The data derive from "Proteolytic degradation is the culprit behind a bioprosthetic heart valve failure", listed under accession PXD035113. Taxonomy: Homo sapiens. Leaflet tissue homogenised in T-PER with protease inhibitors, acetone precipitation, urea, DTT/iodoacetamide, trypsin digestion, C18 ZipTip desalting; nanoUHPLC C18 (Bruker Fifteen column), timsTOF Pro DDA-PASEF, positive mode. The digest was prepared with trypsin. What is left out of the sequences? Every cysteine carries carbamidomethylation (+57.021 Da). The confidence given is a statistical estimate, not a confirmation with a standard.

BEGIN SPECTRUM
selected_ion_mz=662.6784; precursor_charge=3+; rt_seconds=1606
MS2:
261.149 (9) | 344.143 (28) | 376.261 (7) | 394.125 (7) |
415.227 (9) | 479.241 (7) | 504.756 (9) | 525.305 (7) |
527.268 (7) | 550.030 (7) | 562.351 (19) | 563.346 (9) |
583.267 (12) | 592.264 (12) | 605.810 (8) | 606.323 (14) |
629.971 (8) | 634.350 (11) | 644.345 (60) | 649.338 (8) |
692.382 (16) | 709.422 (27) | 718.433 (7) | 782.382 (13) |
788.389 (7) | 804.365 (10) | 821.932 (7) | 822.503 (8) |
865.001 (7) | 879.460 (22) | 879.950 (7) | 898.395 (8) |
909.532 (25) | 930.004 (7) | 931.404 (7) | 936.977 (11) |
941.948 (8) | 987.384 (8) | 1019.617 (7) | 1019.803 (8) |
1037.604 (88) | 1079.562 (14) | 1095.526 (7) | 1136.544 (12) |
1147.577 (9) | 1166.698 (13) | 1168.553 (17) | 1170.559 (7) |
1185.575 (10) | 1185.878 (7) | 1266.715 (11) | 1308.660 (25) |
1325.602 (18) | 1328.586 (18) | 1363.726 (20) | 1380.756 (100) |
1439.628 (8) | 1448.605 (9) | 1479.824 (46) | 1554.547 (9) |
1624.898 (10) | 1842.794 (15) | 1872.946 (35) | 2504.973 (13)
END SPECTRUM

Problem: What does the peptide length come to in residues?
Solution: Length: 18 residues.

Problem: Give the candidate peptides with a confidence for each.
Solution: {"LDDYVNTQGASLFSVTKK": 0.99}

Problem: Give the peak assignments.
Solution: 376.261 y(3)+ | 562.351 y(5)+ | 709.422 y(6)+ | 822.503 y(7)+ | 909.532 y(8)+ | 1037.604 y(10)+ | 1266.715 y(12)+ | 1380.756 y(13)+ | 1479.824 y(14)+ | 821.932 y(15)++ | 879.460 y(16)++ | 1872.946 y(17)+ | 936.977 y(17)++ | 344.143 b(3)+ | 1363.726 y(13)-NH3+ | 1624.898 y(15)-H2O+ | 931.404 b(8)-H2O+ | 394.125 internal-DDY

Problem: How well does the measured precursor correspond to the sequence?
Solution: A theoretical m/z of 662.6775 puts the error at +1.4 ppm.

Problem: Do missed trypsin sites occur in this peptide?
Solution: Missed cleavage count: 1; located after K17.

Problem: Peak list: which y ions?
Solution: y3, y5, y6, y7, y8, y10, y12, y13, y14, y15, y16 and y17.

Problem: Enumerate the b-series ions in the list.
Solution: b3.